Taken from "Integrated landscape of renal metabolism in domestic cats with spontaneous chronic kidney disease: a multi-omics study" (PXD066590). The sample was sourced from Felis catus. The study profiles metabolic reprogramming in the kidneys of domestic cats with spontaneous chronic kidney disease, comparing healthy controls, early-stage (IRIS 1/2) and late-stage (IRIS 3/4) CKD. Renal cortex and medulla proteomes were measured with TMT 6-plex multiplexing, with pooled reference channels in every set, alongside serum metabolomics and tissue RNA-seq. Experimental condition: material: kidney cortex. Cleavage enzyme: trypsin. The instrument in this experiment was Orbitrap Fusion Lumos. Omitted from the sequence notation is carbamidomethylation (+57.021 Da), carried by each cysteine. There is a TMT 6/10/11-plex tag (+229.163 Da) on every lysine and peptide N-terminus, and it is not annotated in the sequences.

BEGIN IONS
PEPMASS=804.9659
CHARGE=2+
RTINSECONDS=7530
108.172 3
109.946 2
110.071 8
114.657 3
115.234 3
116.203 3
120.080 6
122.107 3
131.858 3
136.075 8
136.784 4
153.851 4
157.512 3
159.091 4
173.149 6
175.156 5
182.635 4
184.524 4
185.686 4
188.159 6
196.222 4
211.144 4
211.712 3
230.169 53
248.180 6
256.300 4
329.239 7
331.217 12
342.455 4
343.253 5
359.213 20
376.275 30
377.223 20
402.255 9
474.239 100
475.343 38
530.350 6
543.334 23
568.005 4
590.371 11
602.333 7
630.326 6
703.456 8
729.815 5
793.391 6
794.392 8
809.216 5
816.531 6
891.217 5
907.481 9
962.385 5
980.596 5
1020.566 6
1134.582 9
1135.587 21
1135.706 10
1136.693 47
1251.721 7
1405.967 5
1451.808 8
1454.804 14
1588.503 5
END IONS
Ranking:
#1 EN(deam)GVYLIDVK [99%]
Mods: deamidation on N2 | Error: -0.2 ppm | Intensity explained: 49% | Bond coverage: 8 of 9 | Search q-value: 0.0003 | Neutral mass: 1607.917 Da
Fragment ions: 136.075 immonium Y, 230.169 cleaved tag, 331.217 a1, 359.213 b1, 376.275 y1, 474.239 b2, 475.343 y2, 590.371 y3, 602.333 a4, 630.326 b4, 703.456 y4, 793.391 b5, 816.531 y5, 1134.582 b8, 1135.706 y8